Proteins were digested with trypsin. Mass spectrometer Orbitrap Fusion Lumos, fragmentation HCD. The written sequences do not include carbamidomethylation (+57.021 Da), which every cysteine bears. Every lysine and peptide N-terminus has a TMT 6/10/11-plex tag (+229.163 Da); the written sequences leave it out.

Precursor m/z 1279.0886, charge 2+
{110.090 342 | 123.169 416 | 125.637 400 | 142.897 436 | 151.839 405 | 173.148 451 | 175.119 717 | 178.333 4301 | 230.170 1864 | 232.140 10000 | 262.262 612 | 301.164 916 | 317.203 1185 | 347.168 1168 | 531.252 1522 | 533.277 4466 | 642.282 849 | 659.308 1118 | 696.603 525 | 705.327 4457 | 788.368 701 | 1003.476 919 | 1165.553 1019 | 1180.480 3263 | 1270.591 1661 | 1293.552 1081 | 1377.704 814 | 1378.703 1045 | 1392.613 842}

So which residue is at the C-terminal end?
Arginine [R].

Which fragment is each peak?
y1 = 175.119, y2 = 232.140, y3 = 347.168, y5 = 531.252, y6 = 659.308, y10 = 1165.553, y12 = 1377.704, b1 = 317.203, b3 = 533.277, b5 = 705.327, b10 = 1180.480, y6-NH3 = 642.282, prec-NH3++ = 1270.591, cleaved tag = 230.170, y12 isotope = 1378.703

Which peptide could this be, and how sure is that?
STDGDSGSEDLVYTIEQPSN(+0.98)GR - 99%

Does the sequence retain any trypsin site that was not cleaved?
It has none.

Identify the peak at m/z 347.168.
Ion y3 is the peak at m/z 347.168: the last 3 residues (NGR), charge 1+.

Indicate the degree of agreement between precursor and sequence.
m/z (calc) = 1279.0906; error = -1.6 ppm.